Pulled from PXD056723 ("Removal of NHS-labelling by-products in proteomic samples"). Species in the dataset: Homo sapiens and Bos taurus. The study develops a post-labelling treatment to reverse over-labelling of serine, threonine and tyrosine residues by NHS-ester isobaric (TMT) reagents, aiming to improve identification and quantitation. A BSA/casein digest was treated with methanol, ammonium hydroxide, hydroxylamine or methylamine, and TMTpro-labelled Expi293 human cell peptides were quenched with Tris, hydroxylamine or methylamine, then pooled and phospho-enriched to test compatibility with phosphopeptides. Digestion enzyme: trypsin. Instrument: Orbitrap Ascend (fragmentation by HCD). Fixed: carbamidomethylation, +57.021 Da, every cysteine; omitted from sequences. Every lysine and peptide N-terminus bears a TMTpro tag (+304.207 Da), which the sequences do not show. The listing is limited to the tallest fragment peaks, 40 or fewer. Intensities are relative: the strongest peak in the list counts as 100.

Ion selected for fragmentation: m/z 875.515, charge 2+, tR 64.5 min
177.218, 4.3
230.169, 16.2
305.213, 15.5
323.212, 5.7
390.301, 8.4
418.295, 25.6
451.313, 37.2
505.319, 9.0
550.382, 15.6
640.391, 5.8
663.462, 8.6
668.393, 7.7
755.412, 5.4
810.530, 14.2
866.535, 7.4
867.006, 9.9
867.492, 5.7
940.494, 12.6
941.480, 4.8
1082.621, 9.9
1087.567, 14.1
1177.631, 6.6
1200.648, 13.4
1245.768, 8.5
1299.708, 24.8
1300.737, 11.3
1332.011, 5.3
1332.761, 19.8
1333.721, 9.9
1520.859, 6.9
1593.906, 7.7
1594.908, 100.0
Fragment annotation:
451.313  y1
550.382  y2
663.462  y3
810.530  y4
1082.621  y7
1332.761  y9
418.295  b1
505.319  b2
668.393  b3
755.412  b4
940.494  b6
1087.567  b7
1200.648  b8
1299.708  b9
390.301  a1
640.391  a3
867.006  precursor-17^2+
Proposed sequence: ISYSGQFLVK
Estimated confidence: secure, 99%
Modifications: only the fixed ones | Elemental formula: C70[13C]14H134N14[15N]4O21 | Explained intensity: 53% | Cleavages seen: 8 of 9